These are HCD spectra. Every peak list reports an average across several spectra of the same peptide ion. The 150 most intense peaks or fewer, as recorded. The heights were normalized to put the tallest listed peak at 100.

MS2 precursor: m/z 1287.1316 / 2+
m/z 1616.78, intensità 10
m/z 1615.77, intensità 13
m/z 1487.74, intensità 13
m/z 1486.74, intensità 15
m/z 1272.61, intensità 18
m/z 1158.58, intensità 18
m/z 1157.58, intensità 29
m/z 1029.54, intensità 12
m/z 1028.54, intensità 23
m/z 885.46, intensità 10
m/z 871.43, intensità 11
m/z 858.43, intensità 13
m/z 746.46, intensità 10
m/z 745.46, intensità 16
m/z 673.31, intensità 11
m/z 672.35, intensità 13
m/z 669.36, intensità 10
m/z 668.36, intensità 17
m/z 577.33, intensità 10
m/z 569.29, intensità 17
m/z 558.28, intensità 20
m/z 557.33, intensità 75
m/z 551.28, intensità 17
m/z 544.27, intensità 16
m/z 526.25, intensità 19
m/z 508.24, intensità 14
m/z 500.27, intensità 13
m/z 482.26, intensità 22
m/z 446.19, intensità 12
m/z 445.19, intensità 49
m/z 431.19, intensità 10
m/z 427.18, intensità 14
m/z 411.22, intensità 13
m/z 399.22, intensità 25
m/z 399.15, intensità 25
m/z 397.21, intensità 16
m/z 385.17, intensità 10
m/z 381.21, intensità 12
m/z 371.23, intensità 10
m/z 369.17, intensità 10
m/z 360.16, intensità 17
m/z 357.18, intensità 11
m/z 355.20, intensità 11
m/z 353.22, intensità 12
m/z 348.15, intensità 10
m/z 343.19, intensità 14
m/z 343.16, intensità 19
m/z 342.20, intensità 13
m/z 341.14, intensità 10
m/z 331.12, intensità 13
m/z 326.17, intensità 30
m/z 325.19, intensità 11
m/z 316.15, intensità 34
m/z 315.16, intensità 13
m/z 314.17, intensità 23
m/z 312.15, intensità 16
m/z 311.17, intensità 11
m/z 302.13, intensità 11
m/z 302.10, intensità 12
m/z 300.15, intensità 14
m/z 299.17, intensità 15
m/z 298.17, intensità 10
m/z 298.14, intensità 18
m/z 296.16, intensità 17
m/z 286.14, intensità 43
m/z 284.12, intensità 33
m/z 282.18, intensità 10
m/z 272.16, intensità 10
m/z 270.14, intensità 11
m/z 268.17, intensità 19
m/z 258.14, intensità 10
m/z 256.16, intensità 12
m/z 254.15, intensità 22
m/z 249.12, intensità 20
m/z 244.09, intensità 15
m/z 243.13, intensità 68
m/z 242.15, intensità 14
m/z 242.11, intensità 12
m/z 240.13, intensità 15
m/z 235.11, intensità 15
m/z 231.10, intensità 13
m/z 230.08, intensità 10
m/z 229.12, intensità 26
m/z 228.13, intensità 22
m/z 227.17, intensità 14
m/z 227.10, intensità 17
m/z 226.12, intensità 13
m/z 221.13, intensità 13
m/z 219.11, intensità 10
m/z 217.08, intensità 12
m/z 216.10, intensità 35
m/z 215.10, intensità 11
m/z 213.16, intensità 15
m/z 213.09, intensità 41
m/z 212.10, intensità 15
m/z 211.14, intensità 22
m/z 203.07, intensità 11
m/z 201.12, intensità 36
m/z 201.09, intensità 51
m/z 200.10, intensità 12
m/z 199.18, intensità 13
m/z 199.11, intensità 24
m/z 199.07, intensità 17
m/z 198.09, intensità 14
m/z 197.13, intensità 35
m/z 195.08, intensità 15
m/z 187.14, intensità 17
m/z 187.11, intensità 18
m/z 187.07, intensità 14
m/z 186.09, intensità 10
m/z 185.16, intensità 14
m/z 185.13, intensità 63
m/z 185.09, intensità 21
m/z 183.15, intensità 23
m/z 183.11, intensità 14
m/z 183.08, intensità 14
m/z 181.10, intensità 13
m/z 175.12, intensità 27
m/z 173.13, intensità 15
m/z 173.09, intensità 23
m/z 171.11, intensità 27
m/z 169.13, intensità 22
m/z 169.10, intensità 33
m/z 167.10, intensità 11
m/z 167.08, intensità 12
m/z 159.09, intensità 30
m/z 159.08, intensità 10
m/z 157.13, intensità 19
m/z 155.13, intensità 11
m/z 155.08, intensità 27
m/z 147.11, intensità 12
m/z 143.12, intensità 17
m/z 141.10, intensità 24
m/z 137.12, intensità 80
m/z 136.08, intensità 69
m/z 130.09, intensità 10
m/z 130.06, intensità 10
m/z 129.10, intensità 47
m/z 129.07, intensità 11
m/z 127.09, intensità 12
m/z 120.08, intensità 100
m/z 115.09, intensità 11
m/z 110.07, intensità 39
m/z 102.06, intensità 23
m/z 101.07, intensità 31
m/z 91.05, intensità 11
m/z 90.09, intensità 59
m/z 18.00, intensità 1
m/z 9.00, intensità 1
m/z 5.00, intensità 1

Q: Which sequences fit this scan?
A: EALETFMK(+8)ETIDEGLWDTLSAR(+10)
Reliability: 99%

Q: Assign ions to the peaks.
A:
ion	m/z
imm(F)	120.08
y5+	557.33
y1+	185.13
b2+	201.09
y3-NH3+	326.17
imm(W)	159.09
y10+	1157.58
a2+	173.09
y9+	1028.54
a1+	102.06
b3+	314.17
int(LSA-H2O)	254.15
b5-H2O+	526.25
y11+	1272.61
y10+ isotope	1158.58
b3-H2O+	296.16
b5+	544.27
y13+	1486.74
int(EGL)	300.15
y3+	343.19
b2-H2O+	183.08
y14+	1615.77
y13+ isotope	1487.74
y7+	858.43
y6+	672.35
int(DEG)	302.10
y9+ isotope	1029.54
y2+	256.16
y3-H2O+	325.19
b6-H2O+	673.31
y14+ isotope	1616.78
int(LSA)	272.16

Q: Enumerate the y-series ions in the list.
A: y1, y2, y3, y5, y6, y7, y9, y10, y11, y13 and y14.

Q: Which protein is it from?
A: Glucose-6-phosphate 1-dehydrogenase (zwf, P0AC53), residues 64 to 85.

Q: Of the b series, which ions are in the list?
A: b2, b3 and b5.

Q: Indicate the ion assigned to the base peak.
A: The ion at m/z 120.08 is imm(F), corresponding to the immonium ion of phenylalanine.